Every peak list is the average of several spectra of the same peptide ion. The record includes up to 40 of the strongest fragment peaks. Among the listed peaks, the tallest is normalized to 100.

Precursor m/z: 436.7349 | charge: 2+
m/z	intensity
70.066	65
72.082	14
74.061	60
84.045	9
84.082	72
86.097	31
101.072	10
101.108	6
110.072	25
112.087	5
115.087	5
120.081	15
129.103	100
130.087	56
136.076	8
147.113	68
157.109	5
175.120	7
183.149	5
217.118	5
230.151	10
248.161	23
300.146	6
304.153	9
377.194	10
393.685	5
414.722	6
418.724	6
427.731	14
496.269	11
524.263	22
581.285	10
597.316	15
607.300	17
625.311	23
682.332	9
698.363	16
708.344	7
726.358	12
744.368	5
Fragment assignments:
* 74.061 = T immonium
* 84.082 = K-NH3 immonium
* 101.108 = K immonium
* 112.087 = R-NH3 immonium
* 120.081 = F immonium
* 129.103 = y1-H2O
* 130.087 = y1-NH3
* 136.076 = Y immonium
* 147.113 = y1
* 230.151 = y2-H2O
* 248.161 = y2
* 304.153 = b5-H2O(2+)
* 377.194 = b3
* 427.731 = p-H2O(2+)
* 496.269 = a4
* 524.263 = b4
* 597.316 = a5
* 607.300 = b5-H2O
* 625.311 = b5
* 698.363 = a6
* 708.344 = b6-H2O
* 726.358 = b6
Candidate: RYGFTTK [high, 99%]
Mods: none | Theoretical neutral mass: 871.4552 Da | Backbone bonds with an ion: 4 of 6 | Stretches of unproven order: R1-G3

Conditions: Source species: Escherichia coli. Fragmentation | HCD.